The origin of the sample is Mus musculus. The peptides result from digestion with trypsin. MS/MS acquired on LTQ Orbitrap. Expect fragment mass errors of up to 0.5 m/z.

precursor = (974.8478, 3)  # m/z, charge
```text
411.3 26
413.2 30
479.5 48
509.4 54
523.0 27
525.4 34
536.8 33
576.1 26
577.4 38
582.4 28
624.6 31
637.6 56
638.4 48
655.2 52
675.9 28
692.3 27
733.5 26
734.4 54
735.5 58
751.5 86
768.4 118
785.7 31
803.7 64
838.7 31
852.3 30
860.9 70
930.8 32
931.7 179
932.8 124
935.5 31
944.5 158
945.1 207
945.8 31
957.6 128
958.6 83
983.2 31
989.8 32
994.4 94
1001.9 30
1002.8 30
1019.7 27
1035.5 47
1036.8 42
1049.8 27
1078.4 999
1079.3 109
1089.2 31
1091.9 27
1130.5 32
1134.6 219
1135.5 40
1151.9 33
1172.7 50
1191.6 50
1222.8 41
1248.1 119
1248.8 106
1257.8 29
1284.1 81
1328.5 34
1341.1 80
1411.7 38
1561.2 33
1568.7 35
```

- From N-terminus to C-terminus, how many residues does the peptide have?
  The peptide is 26 residues long.

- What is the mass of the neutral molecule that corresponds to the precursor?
  It comes to 2921.522 Da, via (m/z − 1.00728) × 3.

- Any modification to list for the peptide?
  Yes. To be listed: a heavy SILAC label on K14 and a heavy SILAC label on K26.

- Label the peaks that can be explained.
  y14^2 (838.7) | y17^2 (994.4) | y19^2 (1078.4) | y22^2 (1248.1) | y24^2 (1341.1) | b6 (655.2) | b7 (768.4) | b10 (1035.5) | b7-NH3 (751.5) | y20^2 or y10-NH3 (1134.6)

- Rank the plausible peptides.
  1) IENANLIPAVPDDK[+6.0201]FQDLLDAVWADK[+6.0201] - secure

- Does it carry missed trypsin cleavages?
  None.

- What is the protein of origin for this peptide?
  Thrombospondin-1 (Thbs1, P35441), residues 61 to 86.

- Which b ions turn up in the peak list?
  b6, b7 and b10.

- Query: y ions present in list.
  y14, y17, y19, y22 and y24.